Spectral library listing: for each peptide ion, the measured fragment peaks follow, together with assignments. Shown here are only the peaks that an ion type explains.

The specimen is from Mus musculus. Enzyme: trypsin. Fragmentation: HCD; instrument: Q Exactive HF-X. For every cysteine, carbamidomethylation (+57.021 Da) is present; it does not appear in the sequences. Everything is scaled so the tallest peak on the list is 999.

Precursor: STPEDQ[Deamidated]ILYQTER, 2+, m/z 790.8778
101.071	221	imm Q
136.076	567	imm Y
161.092	110	a(2)
175.119	198	y(1)
189.087	106	b(2)
405.213	534	y(3)
533.272	162	y(4)
687.845	104	y(11)-H2O²⁺
688.335	130	y(11)-NH3²⁺
696.338	483	y(5)
696.846	999	y(11)²⁺
809.414	339	y(6)
1051.553	136	y(8)
1166.591	279	y(9)
1295.622	128	y(10)
1392.688	177	y(11)
Certainty: 95%

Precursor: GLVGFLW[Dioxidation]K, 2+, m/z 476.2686
120.081	293	imm F
129.103	64	y(1)-H2O
143.118	999	a(2)
147.113	54	y(1)
157.097	80	internal VG
171.113	479	b(2)
205.098	40	internal GF
304.168	104	internal VGF
318.180	57	internal GFL
332.161	51	internal LW[Dioxidation]
348.154	184	y(2)-NH3
365.182	233	y(2)
391.214	57	y(6)²⁺
478.265	268	y(3)
536.254	41	internal GFLW[Dioxidation]
625.335	180	y(4)
682.357	946	y(5)
781.423	362	y(6)
Certainty: 90%